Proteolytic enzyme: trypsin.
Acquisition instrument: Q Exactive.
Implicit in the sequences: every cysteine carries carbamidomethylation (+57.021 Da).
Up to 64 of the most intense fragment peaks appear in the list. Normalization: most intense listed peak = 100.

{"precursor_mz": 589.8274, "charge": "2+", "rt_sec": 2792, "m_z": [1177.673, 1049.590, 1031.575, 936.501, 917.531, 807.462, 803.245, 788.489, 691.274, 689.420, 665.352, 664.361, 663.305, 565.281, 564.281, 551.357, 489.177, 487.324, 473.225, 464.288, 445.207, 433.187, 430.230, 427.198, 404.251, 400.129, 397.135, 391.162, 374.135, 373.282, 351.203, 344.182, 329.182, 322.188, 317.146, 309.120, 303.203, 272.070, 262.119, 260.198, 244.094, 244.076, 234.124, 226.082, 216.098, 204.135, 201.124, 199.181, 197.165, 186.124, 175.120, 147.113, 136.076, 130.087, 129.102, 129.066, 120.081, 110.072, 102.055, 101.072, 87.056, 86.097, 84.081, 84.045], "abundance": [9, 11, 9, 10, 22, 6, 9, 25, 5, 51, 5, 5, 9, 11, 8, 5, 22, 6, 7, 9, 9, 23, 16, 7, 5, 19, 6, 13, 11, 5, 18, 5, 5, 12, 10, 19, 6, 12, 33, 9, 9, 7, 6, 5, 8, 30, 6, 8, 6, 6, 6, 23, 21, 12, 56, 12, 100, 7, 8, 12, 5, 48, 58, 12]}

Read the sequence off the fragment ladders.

The precursor, m/z 589.8274 with charge state 2+, has neutral mass 1177.640 Da.

Here is the y series, read from the C-terminus and starting from water plus a proton (19.018):
y1 147.113: +128.095 = K
y2 260.198: +113.085 = L/I
y3 373.282: +113.084 = L/I
y4 487.324: +114.042 = N
y6 689.420: +202.096 = a gap (could be A + M, or T + T, in either order)
y7 788.489: +99.069 = V
y8 917.531: +129.042 = E
y9 1031.575: +114.044 = N
The gap from the last y ion to the whole peptide (MH+) is 147.07, which corresponds to F

The b series goes from the N-terminus, and its starting value is a proton (1.007):
b2 262.119: +261.112 = a gap (could be F + N, in either order)
b3 391.162: +129.043 = E

Result: FNEV<202.096>NLLK, incomplete where a mass is shown. Read L as L or I.

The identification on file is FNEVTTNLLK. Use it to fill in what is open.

202.096 = TT (calculated 202.095)
The whole peptide comes to 1177.634 Da, against 1177.640 measured.

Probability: 99%
Fragment annotation: 120.08 is immonium F | 84.08 is immonium K-NH3 | 129.10 is y1-H2O | 689.42 is y6 | 86.10 is immonium L/I | 262.12 is b2 | 788.49 is y7 | 147.11 is y1 | 917.53 is y8 | 430.23 is internal-TTNL | 391.16 is b3 | 84.05 is immonium E-H2O | 130.09 is y1-NH3 | 374.14 is b3-NH3 | 317.15 is internal-TTN | 260.20 is y2 | 1031.58 is y9 | 102.06 is immonium E | 487.32 is y4 | 234.12 is a2 | 329.18 is internal-TNL | 87.06 is immonium N | 373.28 is y3
Likely interfering peptide: KLETEILFGK/2 at m/z 589.35, with 204.14 is y2 | 351.20 is y3 | 464.29 is y4 | 807.46 is y7 | 936.50 is y8 | 1049.59 is y9